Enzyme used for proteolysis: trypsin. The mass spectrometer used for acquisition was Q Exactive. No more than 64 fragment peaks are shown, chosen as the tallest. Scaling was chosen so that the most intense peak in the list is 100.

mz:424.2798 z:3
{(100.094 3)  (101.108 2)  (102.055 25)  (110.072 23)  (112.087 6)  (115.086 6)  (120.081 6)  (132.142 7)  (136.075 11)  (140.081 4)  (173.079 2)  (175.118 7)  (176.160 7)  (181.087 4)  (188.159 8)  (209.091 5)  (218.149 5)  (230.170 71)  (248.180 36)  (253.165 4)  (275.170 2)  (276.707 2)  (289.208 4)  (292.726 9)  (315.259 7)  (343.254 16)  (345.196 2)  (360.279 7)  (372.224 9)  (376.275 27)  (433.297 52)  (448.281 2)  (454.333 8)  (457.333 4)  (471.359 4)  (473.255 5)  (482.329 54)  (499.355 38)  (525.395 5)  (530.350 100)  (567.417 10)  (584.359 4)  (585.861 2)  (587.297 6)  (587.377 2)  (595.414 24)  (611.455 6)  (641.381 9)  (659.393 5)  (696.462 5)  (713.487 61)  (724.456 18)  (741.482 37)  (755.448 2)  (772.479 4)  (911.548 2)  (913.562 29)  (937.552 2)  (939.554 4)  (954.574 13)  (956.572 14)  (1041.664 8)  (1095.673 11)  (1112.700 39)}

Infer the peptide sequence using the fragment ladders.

The precursor appears at m/z 424.2798 with charge 3+; its neutral mass is 1269.818 Da.

y series | from C-terminus | start H2O + H+ (19.018):
y1 376.275: +357.257 = K(+229.16)
y2 433.297: +57.022 = G
y3 530.350: +97.053 = P
y4 659.393: +129.043 = E
y5 772.479: +113.086 = L/I
Step from the final y ion to the whole peptide (MH+): 498.35 = a gap, perhaps L/I + R, after taking off the terminal +229.16

b series from the N-terminal end, starting value H+ (1.007):
b1 343.254: +342.247 = L/I with the terminal +229.16
b2 499.355: +156.101 = R
b4 741.482: +242.127 = a gap, perhaps E + L/I
Step from the final b ion to the whole peptide (MH+ - H2O): 511.33 = an unassigned stretch

Result: [+229.1629]-LRLEPGK[+229.1629], 1269.817 Da (calculated). The mass differences alone cannot distinguish L from I.

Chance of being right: 0.98
What each peak is: 376.275 -> y1, 433.297 -> y2, 530.350 -> y3, 659.393 -> y4, 772.479 -> y5, 343.254 -> b1, 499.355 -> b2, 741.482 -> b4, 448.281 -> b6²⁺, 641.381 -> y4-H2O, 755.448 -> y5-NH3, 911.548 -> y6-NH3, 482.329 -> b2-NH3, 595.414 -> b3-NH3, 724.456 -> b4-NH3, 315.259 -> a1, 471.359 -> a2, 713.487 -> a4, 102.055 -> E immonium, 112.087 -> R-NH3 immonium, 230.170 -> tag ion